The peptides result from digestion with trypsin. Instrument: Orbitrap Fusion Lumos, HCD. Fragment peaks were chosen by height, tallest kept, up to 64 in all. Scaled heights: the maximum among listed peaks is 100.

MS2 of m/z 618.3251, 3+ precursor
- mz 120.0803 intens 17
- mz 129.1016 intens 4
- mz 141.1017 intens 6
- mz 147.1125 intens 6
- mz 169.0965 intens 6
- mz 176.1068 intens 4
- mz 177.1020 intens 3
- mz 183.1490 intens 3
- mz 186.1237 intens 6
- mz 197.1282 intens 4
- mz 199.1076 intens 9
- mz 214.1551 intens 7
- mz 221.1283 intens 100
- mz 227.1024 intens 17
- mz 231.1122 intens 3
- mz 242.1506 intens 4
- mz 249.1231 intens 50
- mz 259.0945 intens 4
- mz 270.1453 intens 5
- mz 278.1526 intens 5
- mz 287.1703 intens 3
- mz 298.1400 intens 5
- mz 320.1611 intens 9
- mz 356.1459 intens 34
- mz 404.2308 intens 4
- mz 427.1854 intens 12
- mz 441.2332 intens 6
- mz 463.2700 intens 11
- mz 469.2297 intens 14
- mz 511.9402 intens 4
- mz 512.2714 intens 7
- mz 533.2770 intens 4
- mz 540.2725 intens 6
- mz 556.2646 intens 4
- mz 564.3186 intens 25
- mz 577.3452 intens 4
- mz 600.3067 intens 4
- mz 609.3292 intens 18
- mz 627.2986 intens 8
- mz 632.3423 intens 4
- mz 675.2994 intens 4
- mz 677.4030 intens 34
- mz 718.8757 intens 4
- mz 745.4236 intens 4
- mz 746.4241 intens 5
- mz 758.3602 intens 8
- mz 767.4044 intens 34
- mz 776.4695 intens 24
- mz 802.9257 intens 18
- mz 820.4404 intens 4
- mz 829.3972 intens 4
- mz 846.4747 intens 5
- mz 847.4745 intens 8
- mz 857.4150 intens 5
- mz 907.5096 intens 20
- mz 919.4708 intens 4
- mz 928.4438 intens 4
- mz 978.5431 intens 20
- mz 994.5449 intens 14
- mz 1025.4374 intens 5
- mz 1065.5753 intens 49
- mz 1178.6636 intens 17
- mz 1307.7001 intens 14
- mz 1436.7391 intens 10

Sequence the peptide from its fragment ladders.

The precursor ion (m/z 618.3251, charge 3+) has a neutral mass of 1851.953 Da.

For the y series, read from the C-terminus and start from water plus a proton (19.018):
y1 147.1125: +128.0947 = K
y2 278.1526: +131.0401 = M
y3 463.2700: +185.1174 = K(+57.02)
y4 564.3186: +101.0486 = T
y5 677.4030: +113.0844 = L/I
y6 776.4695: +99.0665 = V
y7 907.5096: +131.0401 = M
y8 978.5431: +71.0335 = A
y9 1065.5753: +87.0322 = S
y10 1178.6636: +113.0883 = L/I
y11 1307.7001: +129.0365 = E
y12 1436.7391: +129.0390 = E
The last y ion falls 416.22 short of MH+, which corresponds to residues left unassigned

b series (read from the N-terminus; start 1.007, a proton):
b2 249.1231: +248.1158 = a mass that would fit F + T
b3 320.1611: +71.0380 = A
b(n) 675.2994: +355.1383 = residues left unassigned

From b 320.1611, y 1436.7391 and the neutral mass: 97.07 = P

Reading, N- to C-terminus: (248.1158 Da)APEELSAMVLTK[Carbamidomethyl]MK (unresolved stretches are given as masses). L is written for L/I.

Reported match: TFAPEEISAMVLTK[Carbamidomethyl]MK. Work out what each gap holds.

248.1158 = TF (calculated 248.116)
The whole peptide comes to 1851.947 Da, against 1851.953 measured.

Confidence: fairly confident
Interpreted peaks: 120.0803 [F immonium] | 129.1016 [y1-H2O] | 141.1017 [int. AP-CO] | 147.1125 [y1] | 169.0965 [int. AP] | 199.1076 [int. PE-CO] | 221.1283 [a2] | 227.1024 [int. PE] | 231.1122 [b2-H2O] | 249.1231 [b2] | 259.0945 [int. EE] | 278.1526 [y2] | 287.1703 [int. TK[Carbamidomethyl]] | 298.1400 [int. APE] | 320.1611 [b3] | 356.1459 [int. PEE] | 427.1854 [int. APEE] | 463.2700 [y3] | 469.2297 [int. PEEI] | 511.9402 [y13+++] | 512.2714 [y13+++ 13C] | 556.2646 [int. PEEIS] | 564.3186 [y4] | 627.2986 [int. PEEISA] | 675.2994 [b6] | 677.4030 [y5] | 718.8757 [y12++] | 767.4044 [y13++] | 776.4695 [y6] | 802.9257 [y14++] | 857.4150 [b8-H2O] | 907.5096 [y7] | 928.4438 [b9-H2O] | 978.5431 [y8] | 1065.5753 [y9] | 1178.6636 [y10] | 1307.7001 [y11] | 1436.7391 [y12]